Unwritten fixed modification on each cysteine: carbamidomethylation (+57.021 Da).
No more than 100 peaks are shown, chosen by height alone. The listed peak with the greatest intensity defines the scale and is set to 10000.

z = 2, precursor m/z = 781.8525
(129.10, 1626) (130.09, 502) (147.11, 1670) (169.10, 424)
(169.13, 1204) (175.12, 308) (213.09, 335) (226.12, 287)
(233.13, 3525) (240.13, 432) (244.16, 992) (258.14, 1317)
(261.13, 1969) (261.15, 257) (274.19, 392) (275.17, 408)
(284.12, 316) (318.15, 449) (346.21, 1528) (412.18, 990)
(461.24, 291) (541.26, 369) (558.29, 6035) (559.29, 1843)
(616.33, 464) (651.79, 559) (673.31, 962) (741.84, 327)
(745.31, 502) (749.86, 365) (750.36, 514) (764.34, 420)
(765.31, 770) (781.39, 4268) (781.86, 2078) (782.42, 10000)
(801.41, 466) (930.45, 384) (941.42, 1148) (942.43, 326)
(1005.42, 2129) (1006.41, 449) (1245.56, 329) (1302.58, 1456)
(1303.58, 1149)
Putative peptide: M(+15.99)LGGEEEKDPDAQK, probability 99%
Modifications: oxidation on M1
Chemical formula: C63H103N17O27S
Monoisotopic mass: 1561.6930 Da
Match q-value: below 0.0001
Protein match: Complexin-2 (Cplx2, P84087)
Protein positions: 19-32
Observed mass: 1561.690 Da
Peak identities:
- 129.10: y1-H2O
- 130.09: y1-NH3
- 147.11: y1
- 213.09: int. DP
- 233.13: a2
- 258.14: y2-NH3
- 261.13: b2
- 275.17: y2
- 284.12: int. PDA
- 318.15: b3
- 346.21: y3
- 412.18: int. PDAQ
- 461.24: y4
- 541.26: y5-NH3
- 558.29: y5
- 559.29: y5 13C
- 651.79: y12++
- 673.31: y6
- 801.41: y7
- 930.45: y8
- 941.42: b9-CH4SO
- 942.43: b9-CH4SO 13C
- 1005.42: b9
- 1245.56: y11
- 1302.58: y12
- 1303.58: y12 13C

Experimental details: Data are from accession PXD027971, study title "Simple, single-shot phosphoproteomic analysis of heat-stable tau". The study's record names Macaca mulatta and Rattus norvegicus. Conditions of this sample: material: dorsolateral prefrontal cortex; time: 19.5 years of age; age group: aged, low tau phosphorylation; extract: heat-stable fraction, total lysate (unenriched). Cleaved with trypsin. Acquired on Q Exactive.